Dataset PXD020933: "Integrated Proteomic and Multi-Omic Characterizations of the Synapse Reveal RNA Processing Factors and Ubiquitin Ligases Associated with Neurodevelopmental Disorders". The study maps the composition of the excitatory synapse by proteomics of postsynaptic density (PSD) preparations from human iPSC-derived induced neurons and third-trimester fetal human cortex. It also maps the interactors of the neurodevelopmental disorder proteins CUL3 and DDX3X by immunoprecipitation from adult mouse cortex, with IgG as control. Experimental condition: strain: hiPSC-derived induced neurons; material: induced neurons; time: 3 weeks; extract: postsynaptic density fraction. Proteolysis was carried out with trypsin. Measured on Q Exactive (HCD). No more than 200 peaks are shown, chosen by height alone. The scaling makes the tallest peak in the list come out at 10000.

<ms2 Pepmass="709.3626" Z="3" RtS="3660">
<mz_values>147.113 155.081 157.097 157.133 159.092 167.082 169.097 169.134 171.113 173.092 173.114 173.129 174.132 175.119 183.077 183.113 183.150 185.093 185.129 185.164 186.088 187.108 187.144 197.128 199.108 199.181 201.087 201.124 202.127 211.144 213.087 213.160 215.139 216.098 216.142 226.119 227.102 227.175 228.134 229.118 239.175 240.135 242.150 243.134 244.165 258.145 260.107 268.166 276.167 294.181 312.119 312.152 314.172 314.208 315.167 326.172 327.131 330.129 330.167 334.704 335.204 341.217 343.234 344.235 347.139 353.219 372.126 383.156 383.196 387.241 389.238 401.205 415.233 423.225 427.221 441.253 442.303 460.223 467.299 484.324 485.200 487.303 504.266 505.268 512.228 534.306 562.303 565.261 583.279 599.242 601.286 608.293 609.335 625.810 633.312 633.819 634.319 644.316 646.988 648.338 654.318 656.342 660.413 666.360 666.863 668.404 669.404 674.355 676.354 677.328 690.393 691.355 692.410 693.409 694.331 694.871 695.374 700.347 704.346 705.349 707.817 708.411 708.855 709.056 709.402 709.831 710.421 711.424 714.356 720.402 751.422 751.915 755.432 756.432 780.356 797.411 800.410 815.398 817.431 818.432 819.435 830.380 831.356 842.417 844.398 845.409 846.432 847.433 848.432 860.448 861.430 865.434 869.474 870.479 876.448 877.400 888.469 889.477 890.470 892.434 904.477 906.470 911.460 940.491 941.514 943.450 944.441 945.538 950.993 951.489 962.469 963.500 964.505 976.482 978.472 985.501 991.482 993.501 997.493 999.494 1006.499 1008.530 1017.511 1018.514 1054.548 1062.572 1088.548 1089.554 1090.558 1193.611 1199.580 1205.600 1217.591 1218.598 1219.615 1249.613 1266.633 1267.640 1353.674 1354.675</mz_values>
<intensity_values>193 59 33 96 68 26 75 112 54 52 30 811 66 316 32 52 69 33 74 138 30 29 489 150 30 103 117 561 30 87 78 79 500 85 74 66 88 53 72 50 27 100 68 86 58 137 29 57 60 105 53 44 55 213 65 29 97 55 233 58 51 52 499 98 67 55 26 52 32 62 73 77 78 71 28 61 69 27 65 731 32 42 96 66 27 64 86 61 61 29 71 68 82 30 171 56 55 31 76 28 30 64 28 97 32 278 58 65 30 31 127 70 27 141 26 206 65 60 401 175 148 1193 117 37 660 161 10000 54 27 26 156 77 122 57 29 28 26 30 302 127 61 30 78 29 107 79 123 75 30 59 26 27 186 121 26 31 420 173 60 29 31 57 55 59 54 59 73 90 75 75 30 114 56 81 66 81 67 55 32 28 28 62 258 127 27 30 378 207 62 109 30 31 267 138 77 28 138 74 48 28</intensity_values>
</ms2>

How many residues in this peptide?
The peptide is 20 residues long.

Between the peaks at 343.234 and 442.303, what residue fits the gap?
Taking the difference yields 99.069, in agreement with valine (V), residue mass 99.068.

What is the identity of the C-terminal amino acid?
Lysine (K)

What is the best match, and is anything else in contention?
1) TLVLSC[Carbamidomethyl]VSPDNANSPEVPVK, probability 0.90

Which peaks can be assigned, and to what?
m/z 147.113: y1
m/z 343.234: y3
m/z 442.303: y4
m/z 668.404: y6
m/z 334.704: y6++
m/z 755.432: y7
m/z 869.474: y8
m/z 1054.548: y10
m/z 1266.633: y12
m/z 1353.674: y13
m/z 215.139: b2
m/z 314.208: b3
m/z 674.355: b6
m/z 860.448: b8
m/z 1249.613: y12-NH3
m/z 197.128: b2-H2O
m/z 656.342: b6-H2O
m/z 187.144: a2
m/z 326.172: internal PEV
m/z 327.131: internal PDN
m/z 347.139: internal SC[Carbamidomethyl]V
m/z 423.225: internal PEVP
m/z 460.223: internal VLSC[Carbamidomethyl]
m/z 599.242: internal PDNANS
m/z 216.142: b2 iso1
m/z 335.204: y6++ iso1
m/z 344.235: y3 iso1
m/z 669.404: y6 iso1
m/z 756.432: y7 iso1
m/z 870.479: y8 iso1
m/z 1267.640: y12 iso1
m/z 1354.675: y13 iso1

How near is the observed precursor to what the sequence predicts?
Compared with the calculated m/z (709.3648), the error amounts to -3.1 ppm.